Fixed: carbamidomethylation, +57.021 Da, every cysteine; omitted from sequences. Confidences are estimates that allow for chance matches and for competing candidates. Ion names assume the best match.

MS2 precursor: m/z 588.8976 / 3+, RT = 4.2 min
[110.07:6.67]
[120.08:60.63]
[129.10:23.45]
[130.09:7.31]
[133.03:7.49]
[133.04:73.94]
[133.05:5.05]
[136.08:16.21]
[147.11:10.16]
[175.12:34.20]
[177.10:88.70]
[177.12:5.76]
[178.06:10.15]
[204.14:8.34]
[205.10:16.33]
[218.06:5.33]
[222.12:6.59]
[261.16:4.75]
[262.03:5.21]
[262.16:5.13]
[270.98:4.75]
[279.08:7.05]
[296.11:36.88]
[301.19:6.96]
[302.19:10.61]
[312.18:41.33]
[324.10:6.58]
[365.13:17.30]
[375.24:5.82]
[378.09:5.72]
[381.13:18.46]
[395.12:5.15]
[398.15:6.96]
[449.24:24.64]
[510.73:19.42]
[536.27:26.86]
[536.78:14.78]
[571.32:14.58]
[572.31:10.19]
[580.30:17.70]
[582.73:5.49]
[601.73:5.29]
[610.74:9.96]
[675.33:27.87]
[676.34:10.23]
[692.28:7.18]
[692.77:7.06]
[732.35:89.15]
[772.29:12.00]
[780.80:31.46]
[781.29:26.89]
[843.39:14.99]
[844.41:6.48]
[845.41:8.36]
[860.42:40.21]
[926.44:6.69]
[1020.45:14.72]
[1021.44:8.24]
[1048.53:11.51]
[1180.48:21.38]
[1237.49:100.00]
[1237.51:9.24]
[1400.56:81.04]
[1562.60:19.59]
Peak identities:
110.07 imm H
120.08 imm F
133.04 imm C(cam)
136.08 imm Y
175.12 y1
177.10 a2
205.10 b2
218.06 internal-GC
296.11 internal-CY-CO
312.18 y2
324.10 internal-CY
365.13 b3
381.13 internal-CYG
449.24 y3
510.73 y8 2+
610.74 y10-NH3 2+
675.33 y5
732.35 y6
772.29 y12-NH3 2+
780.80 y12 2+
843.39 y7-NH3
860.42 y7
1020.45 y8
1180.48 y9
1237.49 y10
1400.56 y11
Match: GFCYGCCQGPEHHR
Probability correct: 99%
Chemical formula: C72H101N25O22S3
Precursor error: -0.3 ppm
Explained intensity: 71%
Bond coverage: 11 of 13
Order not fixed by the main ion series: G1-F2, P10-E11

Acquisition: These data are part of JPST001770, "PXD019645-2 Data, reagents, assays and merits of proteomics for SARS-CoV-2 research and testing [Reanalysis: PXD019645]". Proteins were proteolysed with trypsin. Tandem mass spectra were obtained on Orbitrap Fusion Lumos.